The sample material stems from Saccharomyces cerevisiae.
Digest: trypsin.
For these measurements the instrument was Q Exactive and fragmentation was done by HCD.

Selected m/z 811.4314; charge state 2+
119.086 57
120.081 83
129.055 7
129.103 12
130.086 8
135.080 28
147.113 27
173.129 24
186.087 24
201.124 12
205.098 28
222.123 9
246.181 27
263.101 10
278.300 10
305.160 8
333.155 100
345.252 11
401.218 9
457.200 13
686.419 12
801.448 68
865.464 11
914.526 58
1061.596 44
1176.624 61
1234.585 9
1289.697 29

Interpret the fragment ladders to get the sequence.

Precursor m/z = 811.4314, charge = 2+, neutral mass = 1620.848 Da.

y series, C-terminal end first, starting from the mass of water plus a proton (19.018):
y1 147.113: +128.095 = K
y2 246.181: +99.068 = V
y3 345.252: +99.071 = V
y(n) 686.419: +341.167 = a gap, left open
y(n) 801.448: +115.029 = D
y(n) 914.526: +113.078 = L/I
y(n) 1061.596: +147.070 = F
y(n) 1176.624: +115.028 = D
y(n) 1289.697: +113.073 = L/I
Delta mass, final y ion to intact peptide (MH+): 332.16 = a gap, left open

b ladder from the N-terminus, baseline proton = 1.007:
b2 205.098: +204.091 = a gap that may be F + G (this step gives no order)
b3 333.155: +128.057 = Q

Reading, N- to C-terminus: <gap 204.091>QLDFLD<gap 341.167>VVK (unresolved stretches are given as masses). Leu and Ile weigh the same, so both are written L.

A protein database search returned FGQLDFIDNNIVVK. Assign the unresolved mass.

204.091: FG, 204.090 by calculation
341.167: NNI, 341.170 by calculation
Whole peptide: calculated 1620.851 Da, measured 1620.848.

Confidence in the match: 0.99
Assigned peaks: [(120.081, "imm(F)"), (129.103, "y1-18"), (130.086, "y1-17"), (147.113, "y1"), (186.087, "internal GQ"), (205.098, "b2"), (246.181, "y2"), (263.101, "internal DF"), (305.160, "a3"), (333.155, "b3"), (345.252, "y3"), (457.200, "internal IDNN"), (686.419, "y6"), (801.448, "y7"), (914.526, "y8"), (1061.596, "y9"), (1176.624, "y10"), (1289.697, "y11")]